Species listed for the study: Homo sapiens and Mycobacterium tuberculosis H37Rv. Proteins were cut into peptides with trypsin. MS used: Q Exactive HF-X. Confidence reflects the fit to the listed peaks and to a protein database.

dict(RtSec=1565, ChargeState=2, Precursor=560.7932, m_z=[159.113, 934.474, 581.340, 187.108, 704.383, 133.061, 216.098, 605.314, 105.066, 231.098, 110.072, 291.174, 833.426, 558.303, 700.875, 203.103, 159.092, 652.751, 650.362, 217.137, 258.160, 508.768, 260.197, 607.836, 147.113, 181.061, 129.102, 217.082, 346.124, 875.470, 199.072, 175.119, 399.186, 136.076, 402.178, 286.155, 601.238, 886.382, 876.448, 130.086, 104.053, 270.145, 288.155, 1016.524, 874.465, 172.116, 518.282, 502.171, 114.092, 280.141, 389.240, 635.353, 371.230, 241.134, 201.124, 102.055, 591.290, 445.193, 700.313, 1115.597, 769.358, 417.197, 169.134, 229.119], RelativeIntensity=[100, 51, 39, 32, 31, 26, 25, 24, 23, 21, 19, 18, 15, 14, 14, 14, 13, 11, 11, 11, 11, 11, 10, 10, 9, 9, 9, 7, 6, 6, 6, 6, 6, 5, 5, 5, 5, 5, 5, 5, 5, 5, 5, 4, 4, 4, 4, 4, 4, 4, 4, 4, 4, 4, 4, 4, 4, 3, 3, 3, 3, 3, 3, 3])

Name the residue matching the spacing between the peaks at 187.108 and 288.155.
For a gap of 101.047, the match is threonine (T), with residue mass 101.048.

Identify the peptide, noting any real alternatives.
- SVTEVSEELK	99%

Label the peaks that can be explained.
immonium E	102.055
y1-H2O	129.102
y1-NH3	130.086
y1	147.113
a2	159.113
b2	187.108
internal-SE-H2O	199.072
internal-VT	201.124
internal-TE-CO	203.103
internal-SE	217.082
internal-EV	229.119
internal-TE	231.098
y2	260.197
b3-H2O	270.145
b3	288.155
internal-SEE	346.124
y3-H2O	371.230
y3	389.240
b4-H2O	399.186
b4	417.197
internal-EVSE	445.193
y4	518.282
y5	605.314
y6	704.383
y7	833.426
y8	934.474
y9-NH3	1016.524

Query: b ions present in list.
b2, b3 and b4.

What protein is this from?
NAD(P) transhydrogenase subunit beta (pntB, P96834, Mycobacterium tuberculosis), residues 464 to 473.

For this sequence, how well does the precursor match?
The expected m/z is 560.7902, making the error +5.3 ppm.

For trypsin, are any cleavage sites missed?
There are none.